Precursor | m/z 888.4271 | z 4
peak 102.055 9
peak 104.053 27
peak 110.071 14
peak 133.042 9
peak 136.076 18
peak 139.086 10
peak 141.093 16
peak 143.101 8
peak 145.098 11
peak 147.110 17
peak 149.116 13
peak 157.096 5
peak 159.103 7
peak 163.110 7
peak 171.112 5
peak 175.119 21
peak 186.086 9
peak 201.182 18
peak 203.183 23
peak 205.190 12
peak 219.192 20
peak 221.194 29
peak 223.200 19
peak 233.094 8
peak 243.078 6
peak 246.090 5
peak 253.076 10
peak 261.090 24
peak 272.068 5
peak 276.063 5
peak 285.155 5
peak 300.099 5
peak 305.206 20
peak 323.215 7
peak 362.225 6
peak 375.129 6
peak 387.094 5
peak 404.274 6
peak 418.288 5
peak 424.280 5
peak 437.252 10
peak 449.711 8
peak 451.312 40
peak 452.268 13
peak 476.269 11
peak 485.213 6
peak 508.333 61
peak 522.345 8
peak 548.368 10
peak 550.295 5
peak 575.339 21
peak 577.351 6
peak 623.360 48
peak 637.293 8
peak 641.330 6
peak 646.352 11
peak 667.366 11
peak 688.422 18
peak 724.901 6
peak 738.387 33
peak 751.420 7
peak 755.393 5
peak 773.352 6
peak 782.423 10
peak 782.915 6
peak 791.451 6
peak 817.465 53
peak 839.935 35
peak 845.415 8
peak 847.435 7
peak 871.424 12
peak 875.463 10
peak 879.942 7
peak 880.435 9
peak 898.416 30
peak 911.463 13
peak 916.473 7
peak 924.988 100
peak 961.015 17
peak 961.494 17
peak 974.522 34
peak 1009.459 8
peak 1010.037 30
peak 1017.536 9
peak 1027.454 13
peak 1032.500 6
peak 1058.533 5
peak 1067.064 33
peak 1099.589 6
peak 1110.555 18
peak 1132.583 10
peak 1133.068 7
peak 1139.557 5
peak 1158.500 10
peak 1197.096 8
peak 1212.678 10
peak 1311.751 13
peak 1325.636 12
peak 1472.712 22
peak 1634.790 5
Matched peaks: 451.312 -> y1 +K(itraq8) | 508.333 -> y2 +G | 623.360 -> y3 +N(deam) | 738.387 -> y4 +D | 898.416 -> y5 +C(cam) | 449.711 -> y5^2+ | 1027.454 -> y6 +E | 1158.500 -> y7 +M | 362.225 -> b1 +(itraq8)-G | 476.269 -> b2 +N | 575.339 -> b3 +V | 688.422 -> b4 +L | 817.465 -> b5 +E | 1099.589 -> b8 +PQG | 1212.678 -> b9 +I | 1311.751 -> b10 +V | 724.901 -> b11^2+ +H | 782.423 -> b12^2+ +D | 839.935 -> b13^2+ +D | 924.988 -> b15^2+ +VA | 974.522 -> b16^2+ +V | 1010.037 -> b17^2+ +A | 1067.064 -> b18^2+ +N | 1132.583 -> b19^2+ +M | 1197.096 -> b20^2+ +E | 1009.459 -> y6-18 | 916.473 -> b15-17^2+ | 1058.533 -> b18-17^2+ | 171.112 -> GI internal | 186.086 -> QG internal | 233.094 -> ME-28 internal | 243.078 -> ME-18 internal | 246.090 -> NM internal | 261.090 -> ME internal | 276.063 -> C(cam)D internal | 285.155 -> VAN internal | 375.129 -> NME internal | 102.055 -> immonium E | 104.053 -> immonium M | 110.071 -> immonium H | 133.042 -> immonium C(cam)
Proposed peptide: (itraq8)-GNVLEPQGIVHDDVAVANMEMEC(cam)DN(deam)GK(itraq8) [99%]
Modified residues: an iTRAQ 8-plex tag on the N-terminus, carbamidomethylation on C23, deamidation on N25 and an iTRAQ 8-plex tag on K27
Theoretical neutral mass: 3549.6999 Da
Mass error: -5.8 ppm
Matched intensity: 56%
Bonds covered: 23 of 26
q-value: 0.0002
Observed mass: 3549.679 Da
Order taken from the database: P6-G8, V14-A15

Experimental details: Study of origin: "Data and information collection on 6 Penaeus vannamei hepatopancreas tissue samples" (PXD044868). Derived from Penaeus vannamei. The sample: material: hepatopancreas; treatment: white spot syndrome virus infection; time: 12 h post infection. Proteins were digested with trypsin. Mass spectrometer: Q Exactive HF.